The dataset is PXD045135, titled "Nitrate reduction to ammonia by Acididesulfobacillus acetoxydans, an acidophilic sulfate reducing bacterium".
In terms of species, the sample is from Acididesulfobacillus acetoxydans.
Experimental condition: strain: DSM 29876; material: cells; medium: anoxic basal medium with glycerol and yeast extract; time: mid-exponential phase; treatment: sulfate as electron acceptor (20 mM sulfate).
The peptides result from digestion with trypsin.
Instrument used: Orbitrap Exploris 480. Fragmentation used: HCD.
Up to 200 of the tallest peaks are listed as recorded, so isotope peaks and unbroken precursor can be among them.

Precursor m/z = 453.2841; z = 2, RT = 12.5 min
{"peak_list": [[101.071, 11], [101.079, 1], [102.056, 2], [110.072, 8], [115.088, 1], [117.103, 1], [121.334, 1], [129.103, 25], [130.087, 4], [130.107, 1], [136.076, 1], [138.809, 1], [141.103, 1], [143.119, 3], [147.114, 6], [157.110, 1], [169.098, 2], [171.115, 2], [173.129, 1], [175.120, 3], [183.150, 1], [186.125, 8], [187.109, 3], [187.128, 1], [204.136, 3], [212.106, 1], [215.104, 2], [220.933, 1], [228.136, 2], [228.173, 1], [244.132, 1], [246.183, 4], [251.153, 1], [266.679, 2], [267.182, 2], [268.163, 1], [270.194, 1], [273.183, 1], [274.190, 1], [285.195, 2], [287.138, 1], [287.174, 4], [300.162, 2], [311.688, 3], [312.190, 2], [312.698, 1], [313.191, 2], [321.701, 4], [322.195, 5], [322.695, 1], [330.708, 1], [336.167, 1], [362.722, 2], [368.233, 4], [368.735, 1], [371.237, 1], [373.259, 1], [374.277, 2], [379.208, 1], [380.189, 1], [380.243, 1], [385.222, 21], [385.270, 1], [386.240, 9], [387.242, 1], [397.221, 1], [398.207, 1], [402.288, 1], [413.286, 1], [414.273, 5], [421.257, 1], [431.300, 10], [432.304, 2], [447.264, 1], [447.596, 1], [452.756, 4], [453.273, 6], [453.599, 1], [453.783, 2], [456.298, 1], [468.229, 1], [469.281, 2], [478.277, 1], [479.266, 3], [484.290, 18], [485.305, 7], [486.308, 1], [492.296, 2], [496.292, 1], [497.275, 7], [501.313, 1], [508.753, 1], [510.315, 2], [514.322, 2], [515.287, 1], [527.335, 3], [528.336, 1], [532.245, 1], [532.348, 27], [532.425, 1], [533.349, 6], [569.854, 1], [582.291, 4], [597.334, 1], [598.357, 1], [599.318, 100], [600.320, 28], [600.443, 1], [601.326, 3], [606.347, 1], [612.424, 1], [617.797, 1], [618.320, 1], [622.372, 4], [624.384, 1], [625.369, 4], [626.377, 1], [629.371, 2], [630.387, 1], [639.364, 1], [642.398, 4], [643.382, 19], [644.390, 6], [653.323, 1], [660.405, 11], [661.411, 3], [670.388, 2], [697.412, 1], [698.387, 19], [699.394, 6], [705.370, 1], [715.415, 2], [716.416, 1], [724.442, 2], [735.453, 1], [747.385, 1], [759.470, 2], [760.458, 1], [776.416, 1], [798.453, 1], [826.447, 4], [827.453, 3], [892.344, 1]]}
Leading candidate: GIIHAPIGK (good, 90%)
Modified residues: none | Formula: C42H72N12O10 | Matched intensity: 17% | Backbone bonds with an ion: 6 of 8 | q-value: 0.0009 | From protein: Large ribosomal subunit protein uL1 (rplA, A0A8S0X3I8) | Position in protein: 169-177 | Taxon: Acididesulfobacillus acetoxydans | Specificity: one end was not made by the enzyme
Assignments: y1 = 147.114, y2 = 204.136, y4 = 414.273, y5 = 485.305, y6 = 622.372, y6^2 = 311.688, y7 = 735.453, y7^2 = 368.233, b2 = 171.115, b4 = 421.257, b5 = 492.296, y1-18 = 129.103, y1-17 = 130.087, y2-18 = 186.125, y2-17 = 187.109, a2 = 143.119, immonium H = 110.072, y1-18 13C = 130.107, y2-18 13C = 187.128, y6^2 13C = 312.190, y7^2 13C = 368.735, y5 13C = 486.308